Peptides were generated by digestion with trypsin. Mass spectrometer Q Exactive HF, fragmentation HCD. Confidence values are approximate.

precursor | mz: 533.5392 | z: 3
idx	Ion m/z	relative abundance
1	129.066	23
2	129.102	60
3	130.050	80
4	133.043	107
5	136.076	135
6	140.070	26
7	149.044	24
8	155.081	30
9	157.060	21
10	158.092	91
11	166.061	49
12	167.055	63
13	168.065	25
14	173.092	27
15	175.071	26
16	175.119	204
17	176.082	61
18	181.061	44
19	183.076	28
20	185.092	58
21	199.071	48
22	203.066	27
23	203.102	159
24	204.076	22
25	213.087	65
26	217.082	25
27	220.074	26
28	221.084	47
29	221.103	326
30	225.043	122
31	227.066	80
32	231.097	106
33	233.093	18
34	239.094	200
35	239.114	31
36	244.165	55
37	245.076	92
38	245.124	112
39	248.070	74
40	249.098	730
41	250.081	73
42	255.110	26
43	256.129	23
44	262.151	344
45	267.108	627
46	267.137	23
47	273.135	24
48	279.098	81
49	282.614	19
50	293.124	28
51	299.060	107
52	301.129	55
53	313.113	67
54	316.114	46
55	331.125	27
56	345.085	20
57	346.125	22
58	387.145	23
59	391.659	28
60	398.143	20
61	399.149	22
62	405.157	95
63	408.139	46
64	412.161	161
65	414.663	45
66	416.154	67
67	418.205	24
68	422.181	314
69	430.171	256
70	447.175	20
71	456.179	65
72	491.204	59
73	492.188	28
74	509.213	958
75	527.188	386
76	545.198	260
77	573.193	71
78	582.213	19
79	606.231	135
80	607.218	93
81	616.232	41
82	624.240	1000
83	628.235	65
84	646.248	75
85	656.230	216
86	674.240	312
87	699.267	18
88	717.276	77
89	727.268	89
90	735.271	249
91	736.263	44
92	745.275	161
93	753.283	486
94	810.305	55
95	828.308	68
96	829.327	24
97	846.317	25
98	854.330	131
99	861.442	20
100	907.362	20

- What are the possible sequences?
  EHYDEATEDSC[Carbamidomethyl]SR (prob. 99%)

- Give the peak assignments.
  {"624.240": "y_5", "509.213": "y_4", "249.098": "b_2-H2O", "267.108": "b_2", "753.283": "y_6", "527.188": "b_4-H2O", "262.151": "y_2", "422.181": "y_3", "674.240": "b_5", "545.198": "b_4", "430.171": "b_3", "656.230": "b_5-H2O", "175.119": "y_1", "412.161": "b_3-H2O", "745.275": "b_6", "203.102": "internal TE-CO", "606.231": "y_5-H2O", "136.076": "Imm-Y", "854.330": "y_7", "245.124": "y_2-NH3", "133.043": "Imm-C(cam)", "231.097": "internal TE", "405.157": "y_3-NH3", "607.218": "y_5-NH3", "245.076": "internal DE", "158.092": "y_1-NH3", "727.268": "b_6-H2O", "279.098": "internal YD", "227.066": "internal DE-H2O", "646.248": "a_5", "248.070": "internal SC[Carbamidomethyl]", "828.308": "b_7-H2O", "416.154": "internal HYD", "213.087": "internal TE-H2O", "491.204": "y_4-H2O", "301.129": "internal HY", "408.139": "internal YDE", "316.114": "internal DEA", "414.663": "b_7-H2O++", "736.263": "y_6-NH3", "239.114": "a_2", "155.081": "internal AT-H2O", "492.188": "y_4-NH3", "203.066": "internal DS", "173.092": "internal AT", "255.110": "y_4++", "175.071": "internal DS-CO", "220.074": "internal SC[Carbamidomethyl]-CO", "846.317": "b_7", "217.082": "internal DE-CO", "273.135": "internal HY-CO", "346.125": "internal TED", "907.362": "y_8-H2O"}

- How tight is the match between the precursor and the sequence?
  Calculated m/z 533.5390 implies an error of +0.4 ppm.

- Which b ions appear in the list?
  b2, b3, b4, b5, b6 and b7.